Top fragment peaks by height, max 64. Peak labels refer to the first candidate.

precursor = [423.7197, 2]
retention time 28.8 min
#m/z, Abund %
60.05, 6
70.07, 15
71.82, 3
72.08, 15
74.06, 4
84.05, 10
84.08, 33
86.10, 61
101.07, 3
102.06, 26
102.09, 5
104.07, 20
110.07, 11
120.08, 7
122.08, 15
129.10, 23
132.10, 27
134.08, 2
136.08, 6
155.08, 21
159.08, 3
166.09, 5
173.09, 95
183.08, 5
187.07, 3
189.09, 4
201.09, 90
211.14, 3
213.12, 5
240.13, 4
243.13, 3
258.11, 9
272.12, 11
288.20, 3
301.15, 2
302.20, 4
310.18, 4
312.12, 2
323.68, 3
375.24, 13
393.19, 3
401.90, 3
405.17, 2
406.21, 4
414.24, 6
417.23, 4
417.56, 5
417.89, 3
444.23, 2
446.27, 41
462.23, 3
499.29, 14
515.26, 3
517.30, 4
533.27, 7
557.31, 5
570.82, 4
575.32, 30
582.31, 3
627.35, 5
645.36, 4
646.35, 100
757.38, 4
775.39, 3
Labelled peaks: {"132.10": "y1", "288.20": "y2", "375.24": "y3", "446.27": "y4", "575.32": "y5", "646.35": "y6", "323.68": "y6++", "775.39": "y7", "201.09": "b2", "272.12": "b3", "557.31": "y5-H2O", "757.38": "y7-H2O", "183.08": "b2-H2O", "173.09": "a2", "159.08": "int AS", "60.05": "immonium S", "84.05": "immonium E-H2O", "86.10": "immonium L/I", "102.06": "immonium E"}
Match: AEAEASRL
Reliability: 99%
Modifications: none; Calculated monoisotopic mass: 845.4243 Da; Cleavages seen: 7 of 7; Protein match: Apolipoprotein L3 (APOL3, O95236); Location: 248-255

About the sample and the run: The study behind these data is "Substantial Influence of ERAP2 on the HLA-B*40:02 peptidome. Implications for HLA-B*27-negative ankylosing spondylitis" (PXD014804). The analysed material came from Homo sapiens. The sample: strain: HMy2.C1R transfected with HLA-B*40:02; material: B lymphoblastoid cells; extract: HLA class I-bound peptides (W6/32 immunoaffinity, acid elution). Sample preparation did not include digestion with a protease. Data were collected with HCD fragmentation on Q Exactive.